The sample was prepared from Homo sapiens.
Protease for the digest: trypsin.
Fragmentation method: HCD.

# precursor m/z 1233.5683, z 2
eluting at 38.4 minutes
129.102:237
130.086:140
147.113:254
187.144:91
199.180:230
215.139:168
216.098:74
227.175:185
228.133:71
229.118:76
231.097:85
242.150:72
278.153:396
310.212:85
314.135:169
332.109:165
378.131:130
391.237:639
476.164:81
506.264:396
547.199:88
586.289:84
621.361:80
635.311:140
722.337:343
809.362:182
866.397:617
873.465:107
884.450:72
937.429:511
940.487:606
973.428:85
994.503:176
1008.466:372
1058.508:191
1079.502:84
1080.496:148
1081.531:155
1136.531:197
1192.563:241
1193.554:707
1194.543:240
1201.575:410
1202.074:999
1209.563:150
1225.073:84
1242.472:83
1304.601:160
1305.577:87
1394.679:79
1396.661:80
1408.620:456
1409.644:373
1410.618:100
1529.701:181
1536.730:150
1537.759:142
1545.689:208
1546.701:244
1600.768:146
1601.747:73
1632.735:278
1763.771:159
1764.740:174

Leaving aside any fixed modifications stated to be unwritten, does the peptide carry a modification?
Yes (oxidation on M5).

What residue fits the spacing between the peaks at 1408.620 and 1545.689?
Measured gap 137.069 versus residue mass 137.059: a match to histidine (H).

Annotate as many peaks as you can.
| m/z | ion |
|---|---|
| 129.10 | y1-H2O |
| 130.09 | y1-NH3 |
| 147.11 | y1 |
| 187.14 | LT-CO internal |
| 199.18 | a2 |
| 215.14 | LT internal |
| 216.10 | SQ internal |
| 227.18 | b2 |
| 229.12 | DL internal |
| 231.10 | TE internal |
| 278.15 | y2 |
| 310.21 | b3-H2O |
| 332.11 | SED internal |
| 378.13 | TEM[Oxidation] internal |
| 391.24 | y3 |
| 506.26 | y4 |
| 586.29 | b5-H2O |
| 635.31 | y5 |
| 722.34 | y6 |
| 809.36 | y7 |
| 866.40 | y8 |
| 937.43 | y9 |
| 994.50 | b9-CH4SO |
| 1008.47 | y10 |
| 1058.51 | b9 |
| 1079.50 | y11 |
| 1081.53 | b10-CH4SO |
| 1136.53 | y12 |
| 1193.55 | y13 |
| 1201.58 | precursor-CH4SO++ |
| 1202.07 | precursor-CH4SO++ 13C |
| 1225.07 | precursor-NH3++ |
| 1304.60 | y14-NH3 |
| 1394.68 | b14-CH4SO |
| 1408.62 | y15 |
| 1529.70 | b15 |
| 1545.69 | y16 |
| 1546.70 | y16 13C |
| 1600.77 | b16 |
| 1632.74 | y17 |
| 1763.77 | y18 |

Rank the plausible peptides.
LLTEM[Oxidation]VMSHSQGGAAAGSSEDLMK (0.98)

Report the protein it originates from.
ADP-ribosylation factor-binding protein GGA1 (GGA1, Q9UJY5), residues 227 to 250.

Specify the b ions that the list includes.
b2, b9, b15 and b16.

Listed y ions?
y1, y2, y3, y4, y5, y6, y7, y8, y9, y10, y11, y12, y13, y15, y16, y17 and y18.

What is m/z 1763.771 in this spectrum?
It is y18 at m/z 1763.771: the last 18 residues (MSHSQGGAAAGSSEDLMK), charge 1+.